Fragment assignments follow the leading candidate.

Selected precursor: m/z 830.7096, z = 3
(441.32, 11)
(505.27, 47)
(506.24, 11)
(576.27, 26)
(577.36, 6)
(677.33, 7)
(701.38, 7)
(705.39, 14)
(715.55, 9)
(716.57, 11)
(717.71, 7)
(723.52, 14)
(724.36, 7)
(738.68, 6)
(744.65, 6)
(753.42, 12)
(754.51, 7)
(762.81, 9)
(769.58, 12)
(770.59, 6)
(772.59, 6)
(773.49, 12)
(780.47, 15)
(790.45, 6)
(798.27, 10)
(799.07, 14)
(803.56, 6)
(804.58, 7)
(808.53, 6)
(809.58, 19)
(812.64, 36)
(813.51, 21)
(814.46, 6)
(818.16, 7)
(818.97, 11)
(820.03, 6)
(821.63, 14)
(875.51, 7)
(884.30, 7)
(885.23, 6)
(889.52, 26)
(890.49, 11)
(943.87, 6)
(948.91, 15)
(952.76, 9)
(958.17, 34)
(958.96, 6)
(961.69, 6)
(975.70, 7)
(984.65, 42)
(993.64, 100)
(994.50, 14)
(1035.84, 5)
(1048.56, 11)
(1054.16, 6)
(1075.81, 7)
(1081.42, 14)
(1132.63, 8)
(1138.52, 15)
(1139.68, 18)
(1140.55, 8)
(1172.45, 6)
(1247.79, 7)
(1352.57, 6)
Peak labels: {"y(4)": 505.27, "y(5) +A": 576.27, "y(6) +F": 723.52, "y(7) +G": 780.47, "y(11)": 1138.52, "y(20)^2+": 1075.81, "b(12)": 1352.57, "b(14)^2+ +GD": 762.81, "b(18)^2+": 958.17, "b(19)^2+ +A": 993.64, "b(18)-18^2+": 948.91, "b(19)-18^2+": 984.65, "y(10) or b(9)": 1081.42, "y(4) isotope": 506.24, "y(5) isotope": 577.36, "y(6) isotope": 724.36}
Proposed peptide: KVLEDM(ox)GYETGLGDEGGFAPNM(ox)K, probability 0.99
Monoisotopic mass: 2489.1090 Da; Backbone bonds with an ion: 7 of 22; Precursor neutral mass: 2489.107 Da

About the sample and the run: The proteins had been digested by trypsin. Fragmentation was carried out by CID, with LTQ Orbitrap Velos as the instrument. Expect fragment mass errors of up to 0.5 m/z.